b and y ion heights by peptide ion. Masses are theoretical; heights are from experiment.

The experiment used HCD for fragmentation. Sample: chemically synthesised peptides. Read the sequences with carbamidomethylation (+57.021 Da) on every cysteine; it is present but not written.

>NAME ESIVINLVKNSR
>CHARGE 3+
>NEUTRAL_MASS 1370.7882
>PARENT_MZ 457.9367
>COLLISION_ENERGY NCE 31
m/z, Int., Annotation
175.1190, 99, y1+
217.0819, 40, b2+
252.6481, 17, y4++
262.1510, 26, y2+
302.1823, 28, y5++
358.7243, 80, y6++
376.1939, 149, y3+
415.7458, 632, y7++
472.2878, 1000, y8++
504.2889, 390, y4+
521.8220, 868, y9++
578.3641, 139, y10++
603.3573, 409, y5+
621.8801, 57, y11++
716.4413, 224, y6+
769.4454, 33, b7+
830.4843, 363, y7+
943.5684, 90, y8+
1042.6367, 24, y9+
END

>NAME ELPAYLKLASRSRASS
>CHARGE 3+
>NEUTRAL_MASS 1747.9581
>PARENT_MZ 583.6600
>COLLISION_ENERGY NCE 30
m/z, Int., Annotation
106.0499, 52, y1+
193.0819, 16, y2+
243.1339, 75, b2+
340.1867, 6, b3+
467.7569, 26, y9++
531.8044, 73, y10++
588.3464, 113, y11++
669.8781, 248, y12++
705.3966, 206, y13++
753.9230, 1000, y14++
END

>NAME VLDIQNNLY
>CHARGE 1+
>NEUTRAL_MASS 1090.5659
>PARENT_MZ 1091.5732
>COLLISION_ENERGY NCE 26
m/z, Int., Annotation
213.1598, 43, b2+
295.1652, 48, y2+
328.1867, 448, b3+
441.2708, 254, b4+
523.2511, 74, y4+
569.3293, 310, b5+
651.3097, 344, y5+
683.3723, 277, b6+
764.3937, 54, y6+
797.4152, 747, b7+
910.4993, 1000, b8+
END

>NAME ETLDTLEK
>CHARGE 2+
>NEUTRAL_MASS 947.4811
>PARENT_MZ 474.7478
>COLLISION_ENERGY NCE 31
m/z, Int., Annotation
147.1128, 214, y1+
231.0975, 56, b2+
276.1554, 292, y2+
344.1816, 33, b3+
359.7027, 44, y6++
389.2395, 190, y3+
410.2266, 15, y7++
459.2086, 61, b4+
490.2871, 524, y4+
605.3141, 1000, y5+
718.3981, 482, y6+
819.4458, 72, y7+
END

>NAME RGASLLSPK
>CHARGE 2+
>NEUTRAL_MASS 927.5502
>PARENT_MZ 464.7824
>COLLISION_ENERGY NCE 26
m/z, Int., Annotation
147.1128, 60, y1+
244.1656, 766, y2+
331.1976, 211, y3+
343.2032, 36, b7++
391.7296, 10, b8++
444.2816, 13, y4+
485.2831, 74, b5+
598.3671, 300, b6+
685.3992, 1000, b7+
772.4564, 15, y8+
END